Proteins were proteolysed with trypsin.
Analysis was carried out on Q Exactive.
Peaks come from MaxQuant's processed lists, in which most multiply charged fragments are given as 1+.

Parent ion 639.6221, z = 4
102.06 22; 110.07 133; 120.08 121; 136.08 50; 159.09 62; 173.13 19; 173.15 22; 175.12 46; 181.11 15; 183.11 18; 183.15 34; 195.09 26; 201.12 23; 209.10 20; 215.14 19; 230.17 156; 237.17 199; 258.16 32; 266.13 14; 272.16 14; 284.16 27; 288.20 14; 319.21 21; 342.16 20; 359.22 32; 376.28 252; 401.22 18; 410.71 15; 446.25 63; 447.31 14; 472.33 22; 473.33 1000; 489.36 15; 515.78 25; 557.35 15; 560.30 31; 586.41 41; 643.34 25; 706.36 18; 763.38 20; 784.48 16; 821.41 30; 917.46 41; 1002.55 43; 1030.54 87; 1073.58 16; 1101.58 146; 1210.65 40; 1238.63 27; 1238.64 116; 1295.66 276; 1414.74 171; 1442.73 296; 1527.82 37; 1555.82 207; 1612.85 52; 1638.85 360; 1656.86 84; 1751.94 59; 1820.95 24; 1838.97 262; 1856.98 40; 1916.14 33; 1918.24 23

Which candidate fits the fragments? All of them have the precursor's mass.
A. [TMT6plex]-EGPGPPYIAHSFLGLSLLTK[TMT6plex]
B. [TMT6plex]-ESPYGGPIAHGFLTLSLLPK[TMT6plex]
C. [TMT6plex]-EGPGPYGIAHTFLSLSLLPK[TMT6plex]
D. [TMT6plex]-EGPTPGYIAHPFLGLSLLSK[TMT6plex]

B, that is, [TMT6plex]-ESPYGGPIAHGFLTLSLLPK[TMT6plex]. b and y ions with a match: 2 for A, 17 for B, 7 for C and 2 for D.

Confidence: 0.99
Assigned peaks: 102.06 -> Imm-E | 110.07 -> Imm-H | 120.08 -> Imm-F | 136.08 -> Imm-Y | 173.13 -> internal LS-CO | 181.11 -> internal AH-CO | 183.11 -> internal LS-H2O | 195.09 -> internal HG | 201.12 -> internal LS | 209.10 -> internal AH | 215.14 -> internal LT | 230.17 -> tag ion | 237.17 -> y2++ | 266.13 -> internal AHG | 342.16 -> internal HGF | 359.22 -> b1 | 376.28 -> y1 | 446.25 -> b2 | 473.33 -> y2 | 586.41 -> y3 | 706.36 -> b4 | 763.38 -> b5 | 917.46 -> b7 | 1002.55 -> a8 | 1030.54 -> b8 | 1073.58 -> a9 | 1101.58 -> b9 | 1210.65 -> a10 | 1238.63 -> b10 | 1295.66 -> b11 | 1414.74 -> a12 | 1442.73 -> b12 | 1527.82 -> a13 | 1555.82 -> b13 | 1638.85 -> b14-H2O | 1656.86 -> b14 | 1751.94 -> b15-H2O | 1838.97 -> b16-H2O | 1856.98 -> b16